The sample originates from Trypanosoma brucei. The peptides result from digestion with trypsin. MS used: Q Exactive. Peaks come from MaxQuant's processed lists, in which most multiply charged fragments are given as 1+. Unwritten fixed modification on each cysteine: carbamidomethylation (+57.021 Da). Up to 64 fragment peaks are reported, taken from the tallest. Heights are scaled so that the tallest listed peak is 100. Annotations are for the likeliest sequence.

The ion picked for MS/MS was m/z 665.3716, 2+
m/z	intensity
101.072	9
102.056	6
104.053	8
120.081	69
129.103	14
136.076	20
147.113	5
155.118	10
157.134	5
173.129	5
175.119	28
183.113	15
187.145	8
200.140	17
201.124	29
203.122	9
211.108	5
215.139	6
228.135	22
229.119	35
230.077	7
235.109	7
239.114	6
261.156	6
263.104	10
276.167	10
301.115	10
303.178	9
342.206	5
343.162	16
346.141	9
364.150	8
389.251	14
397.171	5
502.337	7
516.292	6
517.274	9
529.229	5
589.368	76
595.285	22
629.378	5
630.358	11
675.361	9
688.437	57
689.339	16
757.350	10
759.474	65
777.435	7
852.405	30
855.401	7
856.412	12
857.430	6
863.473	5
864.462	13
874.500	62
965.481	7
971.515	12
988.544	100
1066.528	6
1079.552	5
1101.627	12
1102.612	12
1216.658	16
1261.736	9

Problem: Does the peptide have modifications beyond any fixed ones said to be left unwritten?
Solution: None.

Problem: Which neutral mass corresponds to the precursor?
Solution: 1328.729 Da, the result of (m/z minus 1.00728) times 2.

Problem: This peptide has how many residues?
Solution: Peptide length = 12 residues.

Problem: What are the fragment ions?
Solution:
mz,ion
988.544,y9
589.368,y5
759.474,y7
874.500,y8
688.437,y6
229.119,b2
201.124,a2
175.119,y1
228.135,internal IN
200.140,internal IN-28
1216.658,y11
343.162,internal DIN
389.251,y3
1101.627,y10
971.515,y9-17
276.167,y2
301.115,internal NDA
187.145,internal LT-28
230.077,internal ND
502.337,y4
215.139,internal LT
342.206,b3
211.108,b2-18

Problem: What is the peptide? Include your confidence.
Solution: LDINDAVSLLTR
Conf.: 99%

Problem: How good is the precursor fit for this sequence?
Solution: The m/z should be 665.3723 in theory, so the error is -1.0 ppm.

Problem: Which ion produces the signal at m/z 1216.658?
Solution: It is y11 at m/z 1216.658: the last 11 residues (DINDAVSLLTR), charge 1+.